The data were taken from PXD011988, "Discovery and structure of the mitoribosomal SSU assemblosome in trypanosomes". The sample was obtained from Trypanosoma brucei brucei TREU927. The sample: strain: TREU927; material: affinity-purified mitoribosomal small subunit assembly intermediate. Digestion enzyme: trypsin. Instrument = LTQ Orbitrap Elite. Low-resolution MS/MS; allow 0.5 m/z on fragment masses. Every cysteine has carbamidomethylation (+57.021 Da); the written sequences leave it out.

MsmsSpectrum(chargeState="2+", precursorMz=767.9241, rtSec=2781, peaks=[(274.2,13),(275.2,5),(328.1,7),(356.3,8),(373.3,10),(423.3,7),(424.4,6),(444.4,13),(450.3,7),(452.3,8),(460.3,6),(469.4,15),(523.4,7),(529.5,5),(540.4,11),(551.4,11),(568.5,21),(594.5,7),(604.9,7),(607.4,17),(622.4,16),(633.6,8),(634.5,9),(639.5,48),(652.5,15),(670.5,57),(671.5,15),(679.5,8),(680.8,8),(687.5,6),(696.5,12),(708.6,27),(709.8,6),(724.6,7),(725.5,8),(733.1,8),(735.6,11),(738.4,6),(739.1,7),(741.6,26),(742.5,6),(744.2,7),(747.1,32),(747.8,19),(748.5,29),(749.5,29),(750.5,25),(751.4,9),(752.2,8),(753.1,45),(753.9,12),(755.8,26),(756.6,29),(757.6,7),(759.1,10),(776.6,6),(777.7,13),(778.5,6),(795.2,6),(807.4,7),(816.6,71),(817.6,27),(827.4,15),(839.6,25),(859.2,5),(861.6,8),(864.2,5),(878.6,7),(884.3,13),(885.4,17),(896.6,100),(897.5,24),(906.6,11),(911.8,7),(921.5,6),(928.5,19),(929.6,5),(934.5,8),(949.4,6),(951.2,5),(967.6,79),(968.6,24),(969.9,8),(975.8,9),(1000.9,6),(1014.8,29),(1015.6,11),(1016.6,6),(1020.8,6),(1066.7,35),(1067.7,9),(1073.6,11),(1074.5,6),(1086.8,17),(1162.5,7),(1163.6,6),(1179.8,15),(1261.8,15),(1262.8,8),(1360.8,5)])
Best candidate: AGQVLVAGMTYAVVR (confidence 0.99)
Mass error: -0.1 ppm | Matched intensity: 41% | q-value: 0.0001 | Organism: Trypanosoma brucei | Observed mass: 1533.834 Da
Ion assignments:
- y2, 274.2
- b4, 356.3
- y3, 373.3
- y4, 444.4
- b5-NH3, 452.3
- b5, 469.4
- a6, 540.4
- b6-NH3, 551.4
- b6, 568.5
- y5, 607.4
- b7-NH3, 622.4
- b7, 639.5
- b8-NH3, 679.5
- b8, 696.5
- y6, 708.6
- prec-H2O++, 759.1
- y7, 839.6
- y8-H2O, 878.6
- y8, 896.6
- y8 M+1, 897.5
- b10, 928.5
- b10 M+1, 929.6
- y9, 967.6
- y9 M+1, 968.6
- y10, 1066.7
- y10 M+1, 1067.7
- b11-H2O, 1073.6
- y11, 1179.8
- b13, 1261.8
- b13 M+1, 1262.8
- b14, 1360.8